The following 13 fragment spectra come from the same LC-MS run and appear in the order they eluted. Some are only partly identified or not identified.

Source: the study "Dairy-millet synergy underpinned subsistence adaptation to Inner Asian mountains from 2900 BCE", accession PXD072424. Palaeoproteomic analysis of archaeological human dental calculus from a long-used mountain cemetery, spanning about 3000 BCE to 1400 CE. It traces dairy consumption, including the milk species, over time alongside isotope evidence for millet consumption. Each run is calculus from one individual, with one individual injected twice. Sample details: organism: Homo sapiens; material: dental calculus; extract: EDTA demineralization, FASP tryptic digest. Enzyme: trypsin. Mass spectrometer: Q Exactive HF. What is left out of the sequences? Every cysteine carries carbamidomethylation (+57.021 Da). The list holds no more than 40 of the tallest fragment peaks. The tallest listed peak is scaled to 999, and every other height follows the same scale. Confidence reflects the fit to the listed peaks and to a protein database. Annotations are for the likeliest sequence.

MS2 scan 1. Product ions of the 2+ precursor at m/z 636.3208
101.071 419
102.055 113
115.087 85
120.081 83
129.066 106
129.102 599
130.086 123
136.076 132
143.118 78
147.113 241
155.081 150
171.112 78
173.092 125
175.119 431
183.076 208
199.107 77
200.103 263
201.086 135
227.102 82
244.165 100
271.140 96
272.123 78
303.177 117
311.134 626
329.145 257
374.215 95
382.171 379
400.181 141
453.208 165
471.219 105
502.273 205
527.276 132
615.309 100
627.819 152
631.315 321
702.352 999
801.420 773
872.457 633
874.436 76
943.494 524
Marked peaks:
mz,ion
175.119,y1 +R
303.177,y2 +Q
374.215,y3 +A
502.273,y4 +Q
631.315,y5 +E
702.352,y6 +A
801.420,y7 +V
872.457,y8 +A
943.494,y9 +A
201.086,b2 +Q[Deamidated]A
329.145,b3 +Q
400.181,b4 +A
471.219,b5 +A
527.276,y10-H2O^2
183.076,b2-H2O
311.134,b3-H2O
382.171,b4-H2O
453.208,b5-H2O
102.055,a1
173.092,a2
143.118,internal AV-CO
171.112,internal AV
200.103,internal AQ
271.140,internal AQA
101.071,imm(Q)
Leading candidate: Q[Deamidated]AQAAVAEQAQR (probable)
PTMs: deamidation on Q1
Error: +0.4 ppm
Measured neutral mass: 1270.627 Da

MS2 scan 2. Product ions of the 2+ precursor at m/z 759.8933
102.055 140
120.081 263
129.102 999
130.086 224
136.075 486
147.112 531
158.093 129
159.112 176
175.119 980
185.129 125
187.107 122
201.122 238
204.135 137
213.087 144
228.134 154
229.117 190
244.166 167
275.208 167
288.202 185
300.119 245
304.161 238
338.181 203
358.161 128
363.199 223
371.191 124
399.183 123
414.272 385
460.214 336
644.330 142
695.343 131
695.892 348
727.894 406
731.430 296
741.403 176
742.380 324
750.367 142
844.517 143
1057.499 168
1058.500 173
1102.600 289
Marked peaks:
mz,ion
147.112,y1 +K
275.208,y2 +K
731.430,y6
844.517,y7 +I
1102.600,y9 +EE
129.102,y1-H2O
130.086,y1-NH3
213.087,b2-H2O
300.119,b3-H2O
399.183,b4-H2O
102.055,a1
358.161,internal VEE
Leading candidate: ETSVEEIN[Deamidated]EIVKK (likely)
Measured neutral mass: 1517.772 Da

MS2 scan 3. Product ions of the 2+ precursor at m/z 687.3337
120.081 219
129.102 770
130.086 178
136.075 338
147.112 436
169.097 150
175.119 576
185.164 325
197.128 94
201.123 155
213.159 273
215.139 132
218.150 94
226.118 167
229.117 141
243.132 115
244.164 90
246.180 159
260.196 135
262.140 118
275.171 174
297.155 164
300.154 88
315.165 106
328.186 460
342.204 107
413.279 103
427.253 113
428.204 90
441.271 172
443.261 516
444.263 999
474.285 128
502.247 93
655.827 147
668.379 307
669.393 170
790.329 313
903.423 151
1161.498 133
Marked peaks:
mz,ion
175.119,y1 +R
790.329,y8
903.423,y9 +L
1161.498,y11 +EE
213.159,b2 +IV
342.204,b3 +E
185.164,a2
300.154,internal ELG
Leading candidate: IVEELGGEQ[Deamidated]GADR (likely)
Measured neutral mass: 1372.653 Da

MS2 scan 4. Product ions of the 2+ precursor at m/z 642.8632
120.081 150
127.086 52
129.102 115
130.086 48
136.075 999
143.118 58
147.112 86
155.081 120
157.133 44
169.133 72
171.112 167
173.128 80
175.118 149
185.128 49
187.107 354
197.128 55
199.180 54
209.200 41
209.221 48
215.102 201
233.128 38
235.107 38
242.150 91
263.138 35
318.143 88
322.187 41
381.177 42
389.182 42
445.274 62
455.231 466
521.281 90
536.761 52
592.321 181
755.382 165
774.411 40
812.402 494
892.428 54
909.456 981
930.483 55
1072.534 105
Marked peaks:
mz,ion
147.112,y1 +K
930.483,y8
171.112,b2 +LG
242.150,b3 +A
129.102,y1-H2O
130.086,y1-NH3
143.118,a2
Leading candidate: LGALN[Deamidated]EQVAQLK (unlikely) / LGALNEQ[Deamidated]VAQLK (unlikely) / LGALNEQVAQ[Deamidated]LK (unlikely)
The fragments leave the site open.
Measured neutral mass: 1283.712 Da

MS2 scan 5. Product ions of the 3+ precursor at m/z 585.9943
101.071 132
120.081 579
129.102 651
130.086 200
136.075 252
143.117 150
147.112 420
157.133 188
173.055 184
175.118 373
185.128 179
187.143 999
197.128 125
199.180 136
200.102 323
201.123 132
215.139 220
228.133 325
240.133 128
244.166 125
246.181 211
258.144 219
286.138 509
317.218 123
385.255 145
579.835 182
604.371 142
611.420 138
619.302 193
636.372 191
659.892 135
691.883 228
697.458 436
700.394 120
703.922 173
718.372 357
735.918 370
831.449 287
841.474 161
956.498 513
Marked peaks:
mz,ion
147.112,y1 +K
700.394,y6
258.144,b2 +KE
697.458,b6
129.102,y1-H2O
130.086,y1-NH3
691.883,y12-NH3^2
240.133,b2-H2O
Leading candidate: KEVKLVEETVVPEEK (possible)
Measured neutral mass: 1754.961 Da

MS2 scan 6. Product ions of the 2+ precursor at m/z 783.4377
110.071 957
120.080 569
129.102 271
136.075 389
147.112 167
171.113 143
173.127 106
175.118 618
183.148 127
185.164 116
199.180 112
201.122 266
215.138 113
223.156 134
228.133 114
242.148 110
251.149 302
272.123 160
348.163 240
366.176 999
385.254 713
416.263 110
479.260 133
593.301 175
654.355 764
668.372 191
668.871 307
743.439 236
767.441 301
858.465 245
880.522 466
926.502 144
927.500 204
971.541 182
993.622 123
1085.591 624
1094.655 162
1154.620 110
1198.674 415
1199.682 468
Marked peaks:
mz,ion
175.118,y1 +R
416.263,y4 +GIA
743.439,y7 +EVV
858.465,y8 +D
971.541,y9 +L
1085.591,y10 +N
1198.674,y11 +L
668.372,y12^2 +H
366.176,b3 +DLH
479.260,b4 +L
593.301,b5 +N
348.163,b3-H2O
201.122,a2
171.113,internal GI
223.156,internal LH-CO
228.133,internal LN
242.148,internal GIA
251.149,internal LH
110.071,imm(H)
668.871,y12^2 iso1
1199.682,y11 iso1
Leading candidate: DLHLNLDEVVGIAR via the M+2 peak (confident)
PTMs: none
Measured neutral mass: 1564.861 Da (M+2 peak)

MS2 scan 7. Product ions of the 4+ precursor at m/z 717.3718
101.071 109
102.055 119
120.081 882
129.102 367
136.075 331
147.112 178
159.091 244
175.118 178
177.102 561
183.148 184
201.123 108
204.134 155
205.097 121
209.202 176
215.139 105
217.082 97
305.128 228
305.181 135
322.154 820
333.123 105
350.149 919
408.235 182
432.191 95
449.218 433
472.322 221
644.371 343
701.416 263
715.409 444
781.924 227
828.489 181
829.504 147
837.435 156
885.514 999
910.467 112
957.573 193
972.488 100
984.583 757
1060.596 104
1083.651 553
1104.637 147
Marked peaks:
mz,ion
147.112,y1 +K
204.134,y2 +G
305.181,y3 +T
701.416,y7
829.504,y8 +K
957.573,y10 +GA
1104.637,y11 +F
781.924,y15^2
910.467,y17^2 +EQ
205.097,b2 +GF
129.102,y1-H2O
201.123,y4-NH3^2
837.435,y16-NH3^2
177.102,a2
101.071,imm(Q)
102.055,imm(E)
120.081,imm(F)
Leading candidate: GFPIKEDFLEQSEQ[Deamidated]LFGAKPVSLTGK (likely) / GFPIKEDFLEQ[Deamidated]SEQLFGAKPVSLTGK (unlikely)
The fragments leave the site open.
Measured neutral mass: 2865.458 Da

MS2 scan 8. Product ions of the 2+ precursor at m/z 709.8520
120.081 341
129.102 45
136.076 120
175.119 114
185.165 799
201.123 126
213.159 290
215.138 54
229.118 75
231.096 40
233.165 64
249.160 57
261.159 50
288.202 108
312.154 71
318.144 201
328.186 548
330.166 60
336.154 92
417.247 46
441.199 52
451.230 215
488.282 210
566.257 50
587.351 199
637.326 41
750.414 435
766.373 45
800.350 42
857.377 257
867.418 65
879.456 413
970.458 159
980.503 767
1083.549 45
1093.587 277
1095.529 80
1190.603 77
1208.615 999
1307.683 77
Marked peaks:
mz,ion
175.119,y1 +R
451.230,y3 +FE
566.257,y4 +N[Deamidated]
800.350,y6 +SF
857.377,y7 +G
970.458,y8 +L
1083.549,y9 +L
336.154,b3 +STF
318.144,b3-H2O
120.081,imm(F)
Leading candidate: STFLLGSFN[Deamidated]FER (confident)
PTMs: deamidation on N9
Error: +1.2 ppm
Measured neutral mass: 1417.689 Da

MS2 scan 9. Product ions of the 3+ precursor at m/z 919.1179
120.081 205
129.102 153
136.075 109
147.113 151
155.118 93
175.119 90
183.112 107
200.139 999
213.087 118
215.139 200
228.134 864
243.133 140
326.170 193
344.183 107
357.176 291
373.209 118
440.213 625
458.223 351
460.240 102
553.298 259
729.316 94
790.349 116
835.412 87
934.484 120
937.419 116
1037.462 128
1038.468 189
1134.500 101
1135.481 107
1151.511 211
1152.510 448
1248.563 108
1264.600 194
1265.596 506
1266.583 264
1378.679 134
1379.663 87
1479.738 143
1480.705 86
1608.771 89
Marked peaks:
mz,ion
147.113,y1 +K
373.209,y3 +PE
460.240,y4 +S
835.412,y7 +DLF
934.484,y8 +V
1608.771,y14
243.133,b2 +IE
129.102,y1-H2O
215.139,a2
120.081,imm(F)
Leading candidate: IEDGFSLKEQLQ[Deamidated]DM[Oxidation]GLVDLFSPEK (possible) / IEDGFSLKEQ[Deamidated]LQDM[Oxidation]GLVDLFSPEK (unlikely) / IEDGFSLKEQLQDM[Oxidation]GLVDLFSPEK via the M+1 peak (unlikely)
Measured neutral mass: 2754.332 Da

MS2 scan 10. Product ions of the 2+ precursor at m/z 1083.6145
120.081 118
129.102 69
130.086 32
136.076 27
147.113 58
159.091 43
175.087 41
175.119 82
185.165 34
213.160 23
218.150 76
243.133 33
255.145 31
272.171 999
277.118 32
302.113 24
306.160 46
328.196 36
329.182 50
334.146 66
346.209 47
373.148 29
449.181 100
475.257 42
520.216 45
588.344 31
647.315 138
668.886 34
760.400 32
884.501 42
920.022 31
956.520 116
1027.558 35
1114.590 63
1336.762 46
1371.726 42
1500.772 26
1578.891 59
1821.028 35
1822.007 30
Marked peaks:
mz,ion
147.113,y1 +K
218.150,y2 +A
346.209,y3 +Q
213.160,b2 +LV
129.102,y1-H2O
130.086,y1-NH3
328.196,y3-H2O
329.182,y3-NH3
185.165,a2
159.091,imm(W)
Leading candidate: LVDVWLRPLLEIEIEQAK via the M+2 peak (probable)
PTMs: none
Measured neutral mass: 2165.214 Da (M+2 peak)

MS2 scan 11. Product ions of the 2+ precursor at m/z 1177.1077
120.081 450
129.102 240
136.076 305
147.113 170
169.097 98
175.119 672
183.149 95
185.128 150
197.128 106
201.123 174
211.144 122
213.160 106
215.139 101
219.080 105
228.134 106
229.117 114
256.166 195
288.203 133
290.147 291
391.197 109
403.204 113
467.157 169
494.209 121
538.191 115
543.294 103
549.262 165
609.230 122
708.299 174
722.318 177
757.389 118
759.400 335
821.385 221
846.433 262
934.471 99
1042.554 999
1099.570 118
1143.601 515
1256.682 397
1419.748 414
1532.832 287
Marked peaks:
mz,ion
175.119,y1 +R
290.147,y2 +N[Deamidated]
391.197,y3 +T
549.262,y5 +GT
759.400,y7 +PI
846.433,y8 +S
1042.554,y10 +PV
1143.601,y11 +T
1256.682,y12 +L
1419.748,y13 +Y
1532.832,y14 +L
185.128,b2 +IA
403.204,b4 +SM
722.318,b7 +GFD
821.385,b8 +V
934.471,b9 +L
183.149,internal PI-CO
197.128,internal PV
211.144,internal PI
213.160,internal VL
215.139,internal LT
219.080,internal SM
120.081,imm(F)
136.076,imm(Y)
Leading candidate: IASMGFDVLYLTPVSPIGTTN[Deamidated]R (confident)
PTMs: deamidation on N21
Error: -1.1 ppm
Measured neutral mass: 2352.201 Da

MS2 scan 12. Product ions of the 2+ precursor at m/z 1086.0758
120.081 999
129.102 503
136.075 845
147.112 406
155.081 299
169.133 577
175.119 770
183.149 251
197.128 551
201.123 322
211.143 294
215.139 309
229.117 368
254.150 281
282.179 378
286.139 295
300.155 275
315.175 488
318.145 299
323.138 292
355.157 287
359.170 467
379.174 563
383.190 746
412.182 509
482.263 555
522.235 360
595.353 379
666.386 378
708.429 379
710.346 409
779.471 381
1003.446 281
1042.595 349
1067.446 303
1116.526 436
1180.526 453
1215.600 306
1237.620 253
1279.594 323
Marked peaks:
mz,ion
175.119,y1 +R
379.174,y3 +GM[Oxidation]
1067.446,y10
1180.526,y11 +L
1279.594,y12 +V
282.179,b3 +IAP
666.386,b7
779.471,b8 +L
315.175,y3-CH4SO
1003.446,y10-CH4SO
1116.526,y11-CH4SO
1215.600,y12-CH4SO
254.150,internal PVG
286.139,internal VGE
300.155,internal LDA
383.190,internal PVGE
482.263,internal PVGEV
Leading candidate: IAPVGEVLLVLDATTGQN[Deamidated]GM[Oxidation]R (probable)
PTMs: deamidation on N18 and oxidation on M20
Error: +3.1 ppm
Measured neutral mass: 2170.137 Da

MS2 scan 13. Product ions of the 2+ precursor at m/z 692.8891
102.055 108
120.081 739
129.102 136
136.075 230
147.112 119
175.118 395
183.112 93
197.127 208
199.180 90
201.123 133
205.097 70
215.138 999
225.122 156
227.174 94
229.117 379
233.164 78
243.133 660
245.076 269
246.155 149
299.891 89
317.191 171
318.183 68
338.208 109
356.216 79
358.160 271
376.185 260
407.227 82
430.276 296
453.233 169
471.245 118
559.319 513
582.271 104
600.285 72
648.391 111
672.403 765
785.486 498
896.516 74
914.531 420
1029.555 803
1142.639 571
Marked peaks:
mz,ion
175.118,y1 +R
246.155,y2 +A
317.191,y3 +A
430.276,y4 +L
559.319,y5 +E
672.403,y6 +L
785.486,y7 +L
914.531,y8 +Q[Deamidated]
1029.555,y9 +D
1142.639,y10 +L
243.133,b2 +EL
356.216,b3 +L
471.245,b4 +D
600.285,b5 +Q[Deamidated]
896.516,y8-H2O
225.122,b2-H2O
338.208,b3-H2O
453.233,b4-H2O
582.271,b5-H2O
102.055,a1
215.138,a2
199.180,internal LL-CO
201.123,internal LD-CO
227.174,internal LL
229.117,internal LD
245.076,internal DQ[Deamidated]
358.160,internal LDQ[Deamidated]
Leading candidate: ELLDQ[Deamidated]LLELAAR (confident)
PTMs: deamidation on Q5
Error: +1.9 ppm
Measured neutral mass: 1383.764 Da